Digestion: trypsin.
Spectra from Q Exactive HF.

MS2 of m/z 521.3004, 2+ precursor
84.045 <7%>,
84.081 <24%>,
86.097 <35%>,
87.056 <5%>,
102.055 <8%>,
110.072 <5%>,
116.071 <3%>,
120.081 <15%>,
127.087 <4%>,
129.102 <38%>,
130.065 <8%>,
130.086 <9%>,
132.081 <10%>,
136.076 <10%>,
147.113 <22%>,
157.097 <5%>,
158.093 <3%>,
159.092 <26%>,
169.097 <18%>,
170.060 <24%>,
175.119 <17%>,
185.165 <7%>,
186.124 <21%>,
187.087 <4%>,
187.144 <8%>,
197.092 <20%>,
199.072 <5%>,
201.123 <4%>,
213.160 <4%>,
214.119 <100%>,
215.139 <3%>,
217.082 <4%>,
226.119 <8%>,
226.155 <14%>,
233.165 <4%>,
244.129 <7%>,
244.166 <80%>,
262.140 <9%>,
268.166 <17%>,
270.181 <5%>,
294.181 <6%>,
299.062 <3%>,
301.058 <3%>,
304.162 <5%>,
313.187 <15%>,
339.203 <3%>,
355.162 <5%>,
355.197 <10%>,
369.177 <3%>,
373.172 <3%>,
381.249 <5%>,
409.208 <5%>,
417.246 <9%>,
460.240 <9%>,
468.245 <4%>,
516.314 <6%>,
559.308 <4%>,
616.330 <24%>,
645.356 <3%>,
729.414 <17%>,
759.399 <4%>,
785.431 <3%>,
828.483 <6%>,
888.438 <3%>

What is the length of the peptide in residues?
Length: 10 residues.

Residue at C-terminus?
Lysine (K)

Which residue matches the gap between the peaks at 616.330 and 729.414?
The step is 113.084; leucine or isoleucine (L/I) has residue mass 113.084 and matches it.

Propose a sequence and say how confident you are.
VNVLGVSEPK
Posterior probability: 0.99

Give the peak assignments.
ion	m/z
b2	214.119
y2	244.166
y1-18	129.102
L/I immonium	86.097
y6	616.330
K-17 immonium	84.081
y1	147.113
a2	186.124
b2-17	197.092
y7	729.414
b3	313.187
y2-18	226.155
y3-18	355.197
y4	460.240
y1-17	130.086
GVS-18 internal	226.119
E immonium	102.055
E-18 immonium	84.045
VL-28 internal	185.165
GVS internal	244.129
y8	828.483
VLG internal	270.181
GV internal	157.097
SE-18 internal	199.072
N immonium	87.056
SE internal	217.082
y5	559.308
VL internal	213.160
GVSE internal	373.172

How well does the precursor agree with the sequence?
The calculated m/z comes out at 521.3006, for an error of -0.3 ppm.

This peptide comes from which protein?
Multifunctional fusion protein (secD, A0A8G2HXI3), residues 73 to 82; number of other genes with the same peptide: 5.

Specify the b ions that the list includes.
b2 and b3.

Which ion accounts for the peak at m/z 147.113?
m/z 147.113 represents y1, namely the last residue (K), charge 1+.